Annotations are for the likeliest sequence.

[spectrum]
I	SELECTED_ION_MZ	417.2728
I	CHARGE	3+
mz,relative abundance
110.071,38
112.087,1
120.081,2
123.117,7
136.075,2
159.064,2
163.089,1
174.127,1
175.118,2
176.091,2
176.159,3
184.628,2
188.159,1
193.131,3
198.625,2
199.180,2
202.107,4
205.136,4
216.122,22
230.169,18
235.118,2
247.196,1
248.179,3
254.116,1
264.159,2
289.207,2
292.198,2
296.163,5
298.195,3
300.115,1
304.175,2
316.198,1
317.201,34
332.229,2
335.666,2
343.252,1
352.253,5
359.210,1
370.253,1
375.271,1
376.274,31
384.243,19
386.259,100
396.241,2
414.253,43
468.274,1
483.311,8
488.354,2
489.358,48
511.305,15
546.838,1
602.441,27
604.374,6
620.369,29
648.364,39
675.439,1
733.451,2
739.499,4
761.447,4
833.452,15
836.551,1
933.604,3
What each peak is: 110.071 = imm(H); 230.169 = cleaved tag; 235.118 = int PH; 289.207 = a1; 317.201 = b1; 370.253 = y4^2; 376.274 = y1; 386.259 = a2; 396.241 = b2-H2O; 414.253 = b2; 483.311 = a3; 489.358 = y2; 511.305 = b3; 602.441 = y3; 620.369 = a4; 648.364 = b4; 733.451 = a5; 739.499 = y4; 761.447 = b5; 836.551 = y5; 933.604 = y6
Shortlist:
  (tmt)-SPPHLLK(tmt), confident, 99%
Modified residues: a TMT 6/10/11-plex tag on the N-terminus and a TMT 6/10/11-plex tag on K7
Theoretical neutral mass: 1248.7960 Da
Precursor mass error: +0.5 ppm
Explained intensity: 76%
Bond coverage: 6 of 6
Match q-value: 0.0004
Protein: Polypeptide N-acetylgalactosaminyltransferase (NEMVEDRAFT_v1g210694, A7SDQ3)
Location: 167-173
Species: Nematostella vectensis
Order taken from the database: none

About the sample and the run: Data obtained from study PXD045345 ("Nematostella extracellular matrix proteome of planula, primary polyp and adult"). The sample originates from Nematostella vectensis. Conditions of this sample: material: decellularized mesoglea (extracellular matrix). Peptides were generated by digestion with trypsin. Instrument used: Q Exactive.